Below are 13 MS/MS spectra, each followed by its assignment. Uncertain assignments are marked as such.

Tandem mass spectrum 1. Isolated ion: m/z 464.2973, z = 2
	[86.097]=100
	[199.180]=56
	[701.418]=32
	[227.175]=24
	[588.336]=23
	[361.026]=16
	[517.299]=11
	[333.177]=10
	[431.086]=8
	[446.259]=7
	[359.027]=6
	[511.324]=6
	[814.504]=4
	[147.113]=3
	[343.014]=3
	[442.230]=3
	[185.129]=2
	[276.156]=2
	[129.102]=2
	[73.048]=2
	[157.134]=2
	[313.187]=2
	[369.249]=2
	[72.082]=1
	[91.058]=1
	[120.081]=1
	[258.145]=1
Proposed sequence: LLIAALGEK
Posterior probability: 0.99
Peak annotations:
86.097,imm. L/I
129.102,y1-H2O
147.113,y1
157.134,int. IA-CO
185.129,int. IA
199.180,a2
227.175,b2
258.145,y2-H2O
276.156,y2
313.187,int. AALG
333.177,y3
369.249,int. LIAA
446.259,y4
517.299,y5
588.336,y6
701.418,y7
814.504,y8

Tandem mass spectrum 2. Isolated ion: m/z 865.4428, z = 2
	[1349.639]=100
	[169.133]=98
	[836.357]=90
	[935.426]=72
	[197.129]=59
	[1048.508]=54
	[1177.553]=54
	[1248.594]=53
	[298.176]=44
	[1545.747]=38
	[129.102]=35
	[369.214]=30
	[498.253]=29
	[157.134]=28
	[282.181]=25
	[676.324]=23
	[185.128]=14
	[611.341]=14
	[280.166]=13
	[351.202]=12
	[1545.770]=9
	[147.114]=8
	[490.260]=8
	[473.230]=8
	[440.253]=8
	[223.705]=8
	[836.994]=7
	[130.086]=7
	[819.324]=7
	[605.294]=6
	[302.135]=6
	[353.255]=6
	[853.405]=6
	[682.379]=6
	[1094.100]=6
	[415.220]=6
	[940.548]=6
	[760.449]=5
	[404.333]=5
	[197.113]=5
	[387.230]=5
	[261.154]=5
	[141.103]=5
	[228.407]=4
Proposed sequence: ALPVTAELVC[Carbamidomethyl]ADNTGAK
Posterior probability: 0.99
Peak annotations:
129.102,y1-H2O
130.086,y1-NH3
147.114,y1
157.134,a2
169.133,int. PV-CO
185.128,b2
197.129,int. PV
280.166,int. PVT-H2O
282.181,b3
298.176,int. PVT
302.135,int. TAE
369.214,int. PVTA
415.220,int. TAEL
473.230,y5-NH3
490.260,y5
498.253,int. PVTAE
605.294,y6
611.341,int. PVTAEL
676.324,y7
682.379,b7
819.324,y8-NH3
836.357,y8
935.426,y9
1048.508,y10
1177.553,y11
1248.594,y12
1349.639,y13
1545.747,y15

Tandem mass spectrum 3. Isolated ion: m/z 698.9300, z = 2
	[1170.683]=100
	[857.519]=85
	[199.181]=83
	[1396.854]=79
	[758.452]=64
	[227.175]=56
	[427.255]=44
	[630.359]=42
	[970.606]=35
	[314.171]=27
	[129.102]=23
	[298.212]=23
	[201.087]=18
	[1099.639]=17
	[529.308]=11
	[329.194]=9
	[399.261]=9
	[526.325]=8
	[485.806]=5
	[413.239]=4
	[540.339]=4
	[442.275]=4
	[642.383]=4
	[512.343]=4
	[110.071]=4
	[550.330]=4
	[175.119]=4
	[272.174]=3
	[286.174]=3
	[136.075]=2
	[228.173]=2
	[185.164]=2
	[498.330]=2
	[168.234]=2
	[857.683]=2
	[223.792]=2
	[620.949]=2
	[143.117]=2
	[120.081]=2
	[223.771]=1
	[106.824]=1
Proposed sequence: LIAEIVKTSLGPR
Posterior probability: 0.99
Peak annotations:
175.119,y1
199.181,a2
201.087,int. AE
227.175,b2
272.174,y2
298.212,b3
314.171,int. IAE
329.194,y3
399.261,a4
413.239,int. AEIV
427.255,b4
442.275,y4
485.806,y9^2
512.343,a5
526.325,b10-NH3^2
529.308,y5
540.339,b5
550.330,y10^2
630.359,y6
642.383,y12^2
758.452,y7
857.519,y8
970.606,y9
1099.639,y10
1170.683,y11
1396.854,prec

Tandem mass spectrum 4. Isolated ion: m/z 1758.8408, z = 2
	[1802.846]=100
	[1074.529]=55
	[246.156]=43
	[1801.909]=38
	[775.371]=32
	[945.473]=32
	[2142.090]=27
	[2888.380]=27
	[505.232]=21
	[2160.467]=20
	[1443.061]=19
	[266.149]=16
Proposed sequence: SGAPVSMPGMMDTILNLGLNDQTVEGLAAQSGDAR
Posterior probability: 0.60
Lower-ranked matches: anything else, probability 0.40
Peak annotations:
246.156,y2
505.232,y5
775.371,y8
945.473,y10
1074.529,y11
2142.090,y21

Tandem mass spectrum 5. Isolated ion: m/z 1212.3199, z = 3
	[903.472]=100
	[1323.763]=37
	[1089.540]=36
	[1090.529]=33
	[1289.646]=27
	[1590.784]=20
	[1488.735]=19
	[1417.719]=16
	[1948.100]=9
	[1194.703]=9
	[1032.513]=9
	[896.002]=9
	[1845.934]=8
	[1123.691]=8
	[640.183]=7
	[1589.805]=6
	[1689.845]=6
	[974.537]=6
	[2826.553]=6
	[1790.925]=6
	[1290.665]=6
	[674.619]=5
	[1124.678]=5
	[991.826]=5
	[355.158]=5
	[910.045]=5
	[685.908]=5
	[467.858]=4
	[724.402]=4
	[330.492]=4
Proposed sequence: KVLDLVDRALAEPGEAIGVVTAQSIGEPGTQMTLR
Posterior probability: 0.90
Peak annotations:
896.002,b17^2
903.472,y8
1032.513,y9
1089.540,y10
1123.691,b10
1194.703,b11
1289.646,y12
1323.763,b12
1417.719,y13
1488.735,y14
1589.805,y15

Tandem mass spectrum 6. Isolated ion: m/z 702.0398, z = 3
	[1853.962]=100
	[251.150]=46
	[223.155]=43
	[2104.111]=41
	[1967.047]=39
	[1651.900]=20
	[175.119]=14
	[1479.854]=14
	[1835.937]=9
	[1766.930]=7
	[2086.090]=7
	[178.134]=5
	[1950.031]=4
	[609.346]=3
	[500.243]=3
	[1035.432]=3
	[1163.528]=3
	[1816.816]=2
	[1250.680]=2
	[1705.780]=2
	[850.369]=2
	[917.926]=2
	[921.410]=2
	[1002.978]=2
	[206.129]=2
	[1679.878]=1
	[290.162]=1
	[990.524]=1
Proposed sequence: HLSDGDIVIFNRQPSLHR
Posterior probability: 0.90
Peak annotations:
175.119,y1
223.155,a2
251.150,b2
609.346,y5
990.524,y8-NH3
1250.680,y10-NH3
1479.854,y12
1651.900,y14
1766.930,y15
1835.937,y16-H2O
1853.962,y16
1950.031,y17-NH3
1967.047,y17
2104.111,prec

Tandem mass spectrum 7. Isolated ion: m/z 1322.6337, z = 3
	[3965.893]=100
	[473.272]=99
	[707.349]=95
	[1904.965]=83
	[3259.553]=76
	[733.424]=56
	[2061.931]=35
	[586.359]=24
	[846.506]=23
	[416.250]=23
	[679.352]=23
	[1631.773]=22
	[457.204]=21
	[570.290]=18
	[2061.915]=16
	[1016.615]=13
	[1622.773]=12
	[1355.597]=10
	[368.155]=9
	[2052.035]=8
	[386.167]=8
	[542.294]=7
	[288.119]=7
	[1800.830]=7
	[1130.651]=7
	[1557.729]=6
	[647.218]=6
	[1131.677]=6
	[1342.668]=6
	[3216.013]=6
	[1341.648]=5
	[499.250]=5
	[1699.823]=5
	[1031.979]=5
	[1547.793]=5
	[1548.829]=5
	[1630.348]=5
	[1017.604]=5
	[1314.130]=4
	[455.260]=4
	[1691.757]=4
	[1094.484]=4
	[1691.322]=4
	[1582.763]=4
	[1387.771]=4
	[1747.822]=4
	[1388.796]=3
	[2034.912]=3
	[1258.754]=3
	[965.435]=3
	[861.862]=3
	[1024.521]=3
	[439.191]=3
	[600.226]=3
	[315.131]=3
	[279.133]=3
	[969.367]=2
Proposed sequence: AAGADAIHPGYGFLSENENFPEMC[Carbamidomethyl]EKNGIIFIGPTAK
Posterior probability: 0.98
Peak annotations:
315.131,int. AGAD
368.155,b5-H2O
386.167,b5
416.250,y4
439.191,b6-H2O
455.260,y5-H2O
457.204,b6
473.272,y5
542.294,a7
570.290,b7
586.359,y6
647.218,int. PEMC[Carbamidomethyl]E
679.352,a8
707.349,b8
733.424,y7
846.506,y8
1016.615,y10
1130.651,y11
1258.754,y12
1341.648,b14
1557.729,b16
1800.830,b18
1904.965,y17
2052.035,y18
2061.931,b20
3259.553,y29
3965.893,prec

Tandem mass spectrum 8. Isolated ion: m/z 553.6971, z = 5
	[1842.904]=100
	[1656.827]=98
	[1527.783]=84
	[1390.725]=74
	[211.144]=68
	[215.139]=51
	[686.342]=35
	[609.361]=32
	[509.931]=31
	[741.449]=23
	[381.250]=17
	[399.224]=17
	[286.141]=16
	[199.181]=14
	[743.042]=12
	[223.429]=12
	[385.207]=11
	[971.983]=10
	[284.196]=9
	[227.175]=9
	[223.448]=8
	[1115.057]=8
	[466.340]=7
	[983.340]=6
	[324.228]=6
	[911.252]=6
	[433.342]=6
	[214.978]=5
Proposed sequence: LTPLLGLDVWEHSYYLKYQNRR
Posterior probability: 0.90
Peak annotations:
199.181,int. LL-CO
211.144,int. PL
215.139,b2
227.175,int. LL
284.196,a3
286.141,int. GLD
324.228,int. PLL
381.250,int. PLLG
385.207,int. GLDV
399.224,int. LGLD
509.931,y11^3
609.361,int. PLLGLD
686.342,y15^3
743.042,y17^3
1390.725,y10
1527.783,y11
1656.827,y12
1842.904,y13

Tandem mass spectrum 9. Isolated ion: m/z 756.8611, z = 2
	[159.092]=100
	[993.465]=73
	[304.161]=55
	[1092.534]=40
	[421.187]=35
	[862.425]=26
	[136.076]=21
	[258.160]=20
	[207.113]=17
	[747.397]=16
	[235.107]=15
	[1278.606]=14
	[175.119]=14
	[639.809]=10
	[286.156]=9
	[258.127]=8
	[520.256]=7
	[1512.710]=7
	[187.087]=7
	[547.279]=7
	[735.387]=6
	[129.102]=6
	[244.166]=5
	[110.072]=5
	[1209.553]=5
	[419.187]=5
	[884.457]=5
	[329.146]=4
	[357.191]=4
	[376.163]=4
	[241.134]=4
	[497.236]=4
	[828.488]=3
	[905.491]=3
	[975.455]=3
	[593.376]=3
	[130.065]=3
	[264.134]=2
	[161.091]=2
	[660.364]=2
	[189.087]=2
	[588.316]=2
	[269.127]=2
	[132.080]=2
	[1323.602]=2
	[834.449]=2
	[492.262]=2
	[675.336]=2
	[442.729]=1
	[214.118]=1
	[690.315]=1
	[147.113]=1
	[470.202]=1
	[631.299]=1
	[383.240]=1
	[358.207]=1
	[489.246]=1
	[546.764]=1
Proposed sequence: YAWVMDSIKDER
Posterior probability: 0.99
Peak annotations:
136.076,imm. Y
159.092,imm. W
175.119,y1
207.113,a2
235.107,b2
258.160,int. WV-CO
286.156,int. WV
304.161,y2
357.191,int. AWV
419.187,y3
421.187,b3
492.262,a4
497.236,y8^2
520.256,b4
546.764,y9^2
547.279,y4
631.299,y10-NH3^2
639.809,y10^2
660.364,y5
675.336,y11^2
747.397,y6
862.425,y7
975.455,y8-H2O
993.465,y8
1092.534,y9
1209.553,b10
1278.606,y10
1512.710,prec

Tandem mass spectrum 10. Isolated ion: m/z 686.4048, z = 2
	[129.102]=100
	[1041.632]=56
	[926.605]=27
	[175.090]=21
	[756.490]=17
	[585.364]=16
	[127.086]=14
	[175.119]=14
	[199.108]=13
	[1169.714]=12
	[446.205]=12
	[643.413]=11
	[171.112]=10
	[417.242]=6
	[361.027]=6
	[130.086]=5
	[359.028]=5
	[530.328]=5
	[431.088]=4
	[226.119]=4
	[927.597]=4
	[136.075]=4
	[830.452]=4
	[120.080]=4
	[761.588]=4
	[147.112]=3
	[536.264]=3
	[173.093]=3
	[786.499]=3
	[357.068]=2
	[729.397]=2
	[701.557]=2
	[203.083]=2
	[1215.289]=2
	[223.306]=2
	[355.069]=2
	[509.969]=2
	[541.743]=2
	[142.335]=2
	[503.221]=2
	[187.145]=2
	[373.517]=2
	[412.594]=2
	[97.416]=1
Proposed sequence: AMKDGLLLLIER
Posterior probability: 0.99
Peak annotations:
171.112,int. GL
175.090,a2
175.119,y1
203.083,b2
417.242,y3
446.205,b4
503.221,b5
530.328,y4
585.364,y10^2
643.413,y5
729.397,b7
756.490,y6
926.605,y8
1041.632,y9
1169.714,y10

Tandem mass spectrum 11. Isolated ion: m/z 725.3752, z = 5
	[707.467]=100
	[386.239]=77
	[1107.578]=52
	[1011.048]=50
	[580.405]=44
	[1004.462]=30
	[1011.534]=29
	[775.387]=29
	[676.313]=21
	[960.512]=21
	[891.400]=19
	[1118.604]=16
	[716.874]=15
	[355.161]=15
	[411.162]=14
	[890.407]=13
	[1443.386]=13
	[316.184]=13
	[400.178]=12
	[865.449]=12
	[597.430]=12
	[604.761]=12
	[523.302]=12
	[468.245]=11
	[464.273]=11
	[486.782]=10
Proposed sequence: GMDKMLVDNLGDVTITNDGATILKEIDVQHPAAK
Posterior probability: 0.90
Peak annotations:
316.184,int. TIT
386.239,y4
523.302,y5
676.313,b6
775.387,b7
865.449,y8
890.407,b8
960.512,y18^2
1004.462,b9
1011.048,y19^2
1107.578,y10

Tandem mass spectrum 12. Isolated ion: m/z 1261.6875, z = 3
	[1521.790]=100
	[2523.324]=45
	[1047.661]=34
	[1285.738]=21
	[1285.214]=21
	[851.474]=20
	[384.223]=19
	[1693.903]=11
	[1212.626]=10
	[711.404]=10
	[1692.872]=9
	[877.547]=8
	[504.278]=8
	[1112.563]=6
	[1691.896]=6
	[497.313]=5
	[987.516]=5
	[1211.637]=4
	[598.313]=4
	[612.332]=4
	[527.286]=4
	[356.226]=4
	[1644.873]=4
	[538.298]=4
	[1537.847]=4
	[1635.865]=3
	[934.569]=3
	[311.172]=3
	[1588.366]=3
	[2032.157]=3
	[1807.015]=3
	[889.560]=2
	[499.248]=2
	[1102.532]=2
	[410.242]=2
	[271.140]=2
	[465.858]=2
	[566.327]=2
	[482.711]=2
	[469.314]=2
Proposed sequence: LAGAALDVFEVEPPTNKLLLGLPNVVC[Carbamidomethyl]TPHIGAQTK
Posterior probability: 0.90
Peak annotations:
271.140,int. AGAA
311.172,int. PNV
384.223,b5
410.242,int. PNVV
469.314,a6
497.313,b6
504.278,y5
538.298,int. PPTNK
612.332,b7
711.404,b8
851.474,y8
987.516,b10
1112.563,y10
1211.637,y11
1521.790,y14
1691.896,y16

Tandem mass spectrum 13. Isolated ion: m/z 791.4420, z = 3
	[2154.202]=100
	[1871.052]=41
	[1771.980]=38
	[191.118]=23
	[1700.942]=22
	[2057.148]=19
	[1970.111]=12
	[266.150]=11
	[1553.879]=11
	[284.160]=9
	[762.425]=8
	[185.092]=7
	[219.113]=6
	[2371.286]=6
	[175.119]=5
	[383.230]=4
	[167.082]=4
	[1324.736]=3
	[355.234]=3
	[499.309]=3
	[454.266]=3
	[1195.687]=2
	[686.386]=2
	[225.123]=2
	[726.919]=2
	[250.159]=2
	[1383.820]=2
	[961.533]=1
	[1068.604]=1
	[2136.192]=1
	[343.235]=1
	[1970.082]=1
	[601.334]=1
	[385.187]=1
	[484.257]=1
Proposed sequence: AFPSVVAFTKEGQLIVGEPARR
Posterior probability: 0.99
Peak annotations:
167.082,int. PS-H2O
175.119,y1
185.092,int. PS
191.118,a2
219.113,b2
250.159,y4^2
266.150,int. PSV-H2O
284.160,int. PSV
355.234,int. QLI
383.230,int. PSVV
385.187,b4-H2O
454.266,int. PSVVA
484.257,b5-H2O
499.309,y4
601.334,b6
686.386,y19^3
726.919,y13^2
1068.604,y20-H2O^2
1195.687,y11
1324.736,y12
1553.879,y14
1700.942,y15
1771.980,y16
1871.052,y17
1970.111,y18
2057.148,y19
2136.192,y20-H2O
2154.202,y20

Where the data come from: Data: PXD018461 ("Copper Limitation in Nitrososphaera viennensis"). Taxonomy: Nitrososphaera viennensis EN76. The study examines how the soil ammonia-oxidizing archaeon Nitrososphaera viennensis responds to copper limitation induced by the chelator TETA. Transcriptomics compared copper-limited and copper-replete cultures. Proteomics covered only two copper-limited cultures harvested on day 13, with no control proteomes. The digestion used trypsin. For these measurements the instrument was Q Exactive Plus. These are deconvoluted peaks, so an ion of higher charge, the precursor included, can appear at its 1+ m/z.